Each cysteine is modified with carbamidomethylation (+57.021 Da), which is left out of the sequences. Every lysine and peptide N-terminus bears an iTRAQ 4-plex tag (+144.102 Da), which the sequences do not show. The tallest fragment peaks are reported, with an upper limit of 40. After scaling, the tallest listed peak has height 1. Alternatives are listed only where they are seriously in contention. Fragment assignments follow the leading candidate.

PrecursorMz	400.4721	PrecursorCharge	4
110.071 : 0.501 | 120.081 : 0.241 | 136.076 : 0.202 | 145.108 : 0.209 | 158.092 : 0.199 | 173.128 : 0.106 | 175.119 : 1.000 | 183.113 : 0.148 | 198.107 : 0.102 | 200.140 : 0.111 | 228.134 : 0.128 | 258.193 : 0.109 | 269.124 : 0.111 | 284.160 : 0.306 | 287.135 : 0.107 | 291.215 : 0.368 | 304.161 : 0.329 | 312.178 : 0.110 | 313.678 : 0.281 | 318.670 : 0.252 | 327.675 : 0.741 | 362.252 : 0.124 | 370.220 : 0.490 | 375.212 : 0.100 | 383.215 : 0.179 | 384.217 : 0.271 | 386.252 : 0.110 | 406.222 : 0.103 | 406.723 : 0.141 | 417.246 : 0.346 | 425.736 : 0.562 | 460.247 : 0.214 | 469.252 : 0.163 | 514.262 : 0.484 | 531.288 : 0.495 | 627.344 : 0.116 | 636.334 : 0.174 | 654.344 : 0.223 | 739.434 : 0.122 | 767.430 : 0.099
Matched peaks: [(110.07, "imm. H"), (145.11, "intact tag"), (158.09, "y1-17"), (175.12, "y1"), (200.14, "internal LN-28"), (228.13, "internal LN"), (284.16, "b3(2+)"), (287.14, "y2-17"), (304.16, "y2"), (318.67, "b4-18(2+)"), (327.68, "b4(2+)"), (375.21, "b5-18(2+)"), (384.22, "b5(2+)"), (417.25, "y3"), (425.74, "b6-18(2+)"), (469.25, "b7-18(2+)"), (514.26, "y4-17"), (531.29, "y4"), (627.34, "y5-17"), (636.33, "b4-18"), (654.34, "b4"), (739.43, "a5"), (767.43, "b5")]
Matches:
1) RHESLTSLNLER (confidence 0.99)
Modified residues: only the fixed ones
Formula: C64[13C]3H115N22[15N]O22
Calculated monoisotopic mass: 1597.8658 Da
Mass error: -4.1 ppm
Matched intensity: 69%
Backbone bonds with an ion: 7 of 11
From protein: Protein FAM162A (Fam162a, Q9D6U8)
Protein's organism: Mus musculus
Neutral mass: 1597.859 Da
Order not fixed by the main ion series: R1-E3, T6-L8

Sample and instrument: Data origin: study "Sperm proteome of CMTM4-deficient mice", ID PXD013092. Sample source (organism): Mus musculus. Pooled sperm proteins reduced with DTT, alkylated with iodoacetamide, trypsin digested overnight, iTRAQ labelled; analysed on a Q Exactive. Recorded for this sample: material: sperm; itraq mix: Cmtm4 knockout and wild type. The protein sample was treated with trypsin for digestion. Measured on Q Exactive.